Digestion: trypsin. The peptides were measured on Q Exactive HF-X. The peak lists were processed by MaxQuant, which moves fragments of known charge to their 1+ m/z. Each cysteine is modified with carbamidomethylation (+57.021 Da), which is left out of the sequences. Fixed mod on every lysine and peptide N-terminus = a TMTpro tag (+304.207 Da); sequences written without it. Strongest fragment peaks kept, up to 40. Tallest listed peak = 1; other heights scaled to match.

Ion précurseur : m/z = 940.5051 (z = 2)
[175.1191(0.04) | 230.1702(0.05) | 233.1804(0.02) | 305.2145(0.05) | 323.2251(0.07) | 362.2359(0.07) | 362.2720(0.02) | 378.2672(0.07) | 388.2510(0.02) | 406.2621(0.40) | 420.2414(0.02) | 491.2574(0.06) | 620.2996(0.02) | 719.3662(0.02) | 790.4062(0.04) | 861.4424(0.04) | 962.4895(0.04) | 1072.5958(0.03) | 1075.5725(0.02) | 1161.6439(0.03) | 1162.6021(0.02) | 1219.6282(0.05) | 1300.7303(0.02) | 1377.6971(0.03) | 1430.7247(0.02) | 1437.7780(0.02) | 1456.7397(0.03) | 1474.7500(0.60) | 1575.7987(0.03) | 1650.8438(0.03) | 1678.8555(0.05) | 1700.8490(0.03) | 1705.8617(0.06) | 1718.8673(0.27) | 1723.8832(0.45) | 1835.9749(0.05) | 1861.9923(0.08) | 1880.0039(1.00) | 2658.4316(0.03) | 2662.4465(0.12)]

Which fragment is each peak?
y1	175.1191
tag ion	305.2145
a1	378.2672
b1	406.2621
y5	491.2574
y6	620.2996
y7	719.3662
y8	790.4062
y9	861.4424
y10	962.4895
b9-H2O	1072.5958
y11	1075.5725
b10	1161.6439
y12	1162.6021
y13	1219.6282
y15	1377.6971
y16-H2O	1456.7397
y16	1474.7500
prec	1880.0039

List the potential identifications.
TPGTGSLTAAVETASGR
Chance of being right: 99%

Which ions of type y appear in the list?
y1, y5, y6, y7, y8, y9, y10, y11, y12, y13, y15 and y16.

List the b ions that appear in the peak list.
b1 and b10.